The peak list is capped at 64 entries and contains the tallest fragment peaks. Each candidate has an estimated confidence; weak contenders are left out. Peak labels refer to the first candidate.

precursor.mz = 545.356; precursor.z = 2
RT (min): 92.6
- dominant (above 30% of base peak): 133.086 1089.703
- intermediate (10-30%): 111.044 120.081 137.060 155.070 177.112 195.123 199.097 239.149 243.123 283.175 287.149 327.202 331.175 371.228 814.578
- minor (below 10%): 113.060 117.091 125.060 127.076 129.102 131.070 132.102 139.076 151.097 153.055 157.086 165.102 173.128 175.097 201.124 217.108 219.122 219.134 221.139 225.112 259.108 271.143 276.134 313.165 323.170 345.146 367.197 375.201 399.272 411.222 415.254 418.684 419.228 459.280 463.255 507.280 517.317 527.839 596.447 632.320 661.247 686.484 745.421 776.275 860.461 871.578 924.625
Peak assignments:
m/z 120.081: imm. F
m/z 132.102: y1+
m/z 201.124: y2-H2O+
m/z 219.134: y2+
m/z 259.108: b2-NH3+
m/z 276.134: b2+
m/z 517.317: b4+
m/z 686.484: y6+
m/z 814.578: y7+
m/z 871.578: b7+
m/z 924.625: y8-H2O+
m/z 1089.703: prec+
ID: FQKLKLLSL, strong, 90%
Mods: none
Chemical formula: C53H92N12O12
Intensity explained: 21%
Bond coverage: 5 of 8
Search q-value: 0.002
Organism: Homo sapiens
Neutral mass: 1088.697 Da

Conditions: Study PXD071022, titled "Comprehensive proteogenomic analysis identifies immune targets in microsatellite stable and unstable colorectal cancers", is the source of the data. Species: Homo sapiens. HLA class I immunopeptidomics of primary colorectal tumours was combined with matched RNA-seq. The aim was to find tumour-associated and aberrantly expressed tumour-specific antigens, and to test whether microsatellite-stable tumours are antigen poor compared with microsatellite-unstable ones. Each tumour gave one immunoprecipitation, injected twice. These are peptides measured without any protease digest. Spectra were acquired on Orbitrap Ascend.